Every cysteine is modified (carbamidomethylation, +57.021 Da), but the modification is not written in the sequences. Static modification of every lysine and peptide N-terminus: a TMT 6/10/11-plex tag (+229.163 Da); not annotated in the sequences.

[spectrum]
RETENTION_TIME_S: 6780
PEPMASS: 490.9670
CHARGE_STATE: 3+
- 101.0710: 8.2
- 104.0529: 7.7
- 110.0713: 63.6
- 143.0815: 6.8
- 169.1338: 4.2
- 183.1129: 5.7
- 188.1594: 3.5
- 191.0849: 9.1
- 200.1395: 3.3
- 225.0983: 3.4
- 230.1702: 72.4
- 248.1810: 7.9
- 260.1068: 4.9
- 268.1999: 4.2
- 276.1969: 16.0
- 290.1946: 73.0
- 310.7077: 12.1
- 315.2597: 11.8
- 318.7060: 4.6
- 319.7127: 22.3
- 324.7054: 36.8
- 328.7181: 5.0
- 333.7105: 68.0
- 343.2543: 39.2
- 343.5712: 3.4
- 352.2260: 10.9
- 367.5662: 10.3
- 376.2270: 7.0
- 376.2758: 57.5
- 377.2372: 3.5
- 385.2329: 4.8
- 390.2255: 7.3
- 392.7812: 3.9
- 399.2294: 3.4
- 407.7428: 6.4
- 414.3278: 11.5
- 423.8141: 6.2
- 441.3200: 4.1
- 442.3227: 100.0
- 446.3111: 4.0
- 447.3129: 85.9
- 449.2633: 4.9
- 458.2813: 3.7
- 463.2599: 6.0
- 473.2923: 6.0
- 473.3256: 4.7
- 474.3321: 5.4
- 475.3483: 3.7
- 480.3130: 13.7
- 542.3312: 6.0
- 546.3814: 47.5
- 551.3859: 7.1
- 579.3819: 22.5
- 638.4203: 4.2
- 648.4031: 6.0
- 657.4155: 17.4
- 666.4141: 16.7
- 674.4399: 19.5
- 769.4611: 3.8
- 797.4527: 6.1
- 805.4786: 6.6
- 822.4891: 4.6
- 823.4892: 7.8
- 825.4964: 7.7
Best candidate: LVHSMQVAK
Conf.: confident
Molecular formula: C60[13C]8H117N15[15N]2O16S
Theoretical neutral mass: 1469.8794 Da
Bonds covered: 8 of 8
Source protein: Nebulin (Neb, A0A571BF58)
Species: Mus musculus
Annotation: 101.0710 is imm. Q, 104.0529 is imm. M, 110.0713 is imm. H, 225.0983 is int(HS), 230.1702 is whole tag, 260.1068 is int(MQ), 290.1946 is b_3 2+, 315.2597 is a_1, 324.7054 is b_4-H2O 2+, 333.7105 is b_4 2+, 343.2543 is b_1, 376.2758 is y_1, 390.2255 is b_5-H2O 2+, 399.2294 is b_5 2+, 414.3278 is a_2, 442.3227 is b_2, 447.3129 is y_2, 463.2599 is b_6 2+, 546.3814 is y_3, 551.3859 is a_3, 579.3819 is b_3, 638.4203 is a_4, 648.4031 is b_4-H2O, 657.4155 is y_4-NH3, 666.4141 is b_4, 674.4399 is y_4, 769.4611 is a_5, 797.4527 is b_5, 805.4786 is y_5

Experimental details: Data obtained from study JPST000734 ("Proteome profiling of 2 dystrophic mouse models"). Sample species: Mus musculus. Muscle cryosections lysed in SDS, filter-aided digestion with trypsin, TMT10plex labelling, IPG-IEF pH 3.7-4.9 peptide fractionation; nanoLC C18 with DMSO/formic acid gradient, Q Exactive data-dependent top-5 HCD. Conditions of this sample: strain: C57BL/6 background; material: tibialis anterior muscle; health: mixed: healthy and Duchenne muscular dystrophy models; time: 16 weeks of age; multiplexed genotypes: wild type, mdx, mdx52 (3 mice each). enzyme=trypsin. Instrument: Q Exactive; fragmentation: HCD.